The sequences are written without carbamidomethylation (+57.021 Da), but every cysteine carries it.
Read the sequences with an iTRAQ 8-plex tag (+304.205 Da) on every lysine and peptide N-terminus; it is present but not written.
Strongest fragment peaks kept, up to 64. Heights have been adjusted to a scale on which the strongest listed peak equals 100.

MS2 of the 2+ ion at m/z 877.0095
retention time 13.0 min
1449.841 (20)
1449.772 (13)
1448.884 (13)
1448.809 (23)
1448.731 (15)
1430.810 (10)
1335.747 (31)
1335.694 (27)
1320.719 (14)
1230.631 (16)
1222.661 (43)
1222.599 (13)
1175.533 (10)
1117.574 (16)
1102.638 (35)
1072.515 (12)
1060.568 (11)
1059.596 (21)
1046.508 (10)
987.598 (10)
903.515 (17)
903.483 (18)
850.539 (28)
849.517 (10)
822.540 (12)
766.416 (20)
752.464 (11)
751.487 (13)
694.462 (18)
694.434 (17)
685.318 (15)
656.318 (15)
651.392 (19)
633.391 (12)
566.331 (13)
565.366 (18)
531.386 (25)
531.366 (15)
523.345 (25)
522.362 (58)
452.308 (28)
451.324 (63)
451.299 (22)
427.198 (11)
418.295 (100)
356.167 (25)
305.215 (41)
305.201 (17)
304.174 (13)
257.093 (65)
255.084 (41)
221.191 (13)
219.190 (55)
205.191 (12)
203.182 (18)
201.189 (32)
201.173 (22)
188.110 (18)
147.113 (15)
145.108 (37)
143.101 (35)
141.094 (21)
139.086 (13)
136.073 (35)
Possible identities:
1) IIYGVHDEAK, very strong, 99%
Mass error: +0.7 ppm; Explained intensity: 39%; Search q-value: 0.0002; Measured neutral mass: 1752.004 Da; Residues whose order the peaks leave open: G4-V5
Matched peaks:
m/z 451.324: y1
m/z 522.362: y2
m/z 651.392: y3
m/z 766.416: y4
m/z 903.483: y5
m/z 1059.596: y7
m/z 1222.661: y8
m/z 1335.747: y9
m/z 418.295: b1
m/z 531.386: b2
m/z 694.434: b3
m/z 850.539: b5
m/z 987.598: b6
m/z 1102.638: b7
m/z 633.391: y3-H2O
m/z 822.540: a5
m/z 136.073: immonium Y
m/z 305.215: cleaved tag

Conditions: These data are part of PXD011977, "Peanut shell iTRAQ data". The sample originates from Arachis hypogaea. Sample details: run type: fraction series; material: shell; extract: high-pH reversed-phase peptide fraction; itraq channels: mixed treatment conditions. Proteins were cut into peptides with trypsin. The measurements were made on TripleTOF 5600.